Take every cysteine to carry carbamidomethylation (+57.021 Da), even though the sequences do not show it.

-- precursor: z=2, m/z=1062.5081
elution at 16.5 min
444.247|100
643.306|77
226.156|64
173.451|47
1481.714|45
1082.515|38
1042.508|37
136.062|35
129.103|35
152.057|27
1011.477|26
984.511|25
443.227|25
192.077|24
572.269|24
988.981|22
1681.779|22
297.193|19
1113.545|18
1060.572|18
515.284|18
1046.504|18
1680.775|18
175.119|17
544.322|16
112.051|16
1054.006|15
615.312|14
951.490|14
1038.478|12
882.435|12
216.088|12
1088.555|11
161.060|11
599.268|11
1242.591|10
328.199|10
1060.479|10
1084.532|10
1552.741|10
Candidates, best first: {"KGAADEAPAAEAPATEEAPKAE": "90%"}
PTMs: none | Chemical formula: C89H142N24O36 | Monoisotopic mass: 2123.0019 Da | Backbone bonds with an ion: 10 of 21 | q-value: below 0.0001
Labelled peaks: 444.247 -> y_4; 515.284 -> y_5; 1042.508 -> y_10; 1113.545 -> y_11; 1242.591 -> y_12; 1481.714 -> y_15; 1552.741 -> y_16; 328.199 -> b_4; 443.227 -> b_5; 572.269 -> b_6; 643.306 -> b_7; 882.435 -> b_10; 1011.477 -> b_11; 1082.515 -> b_12; 1680.775 -> b_18; 988.981 -> b_21++; 615.312 -> a_7; 1054.006 -> precursor-NH3++; 226.156 -> int(PK); 297.193 -> int(APK); 599.268 -> int(PATEEA); 1681.779 -> b_18 iso1

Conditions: Sample details: organism: mouse cecal microbiota; treatment: 100% U-13C glucose labelling; medium: deoxygenated M9 medium with 0.3 g/L sodium thioglycolate; setting: anaerobic incubation. Digestion protease: trypsin. Fragment spectra were generated by HCD and measured on Orbitrap Fusion Lumos.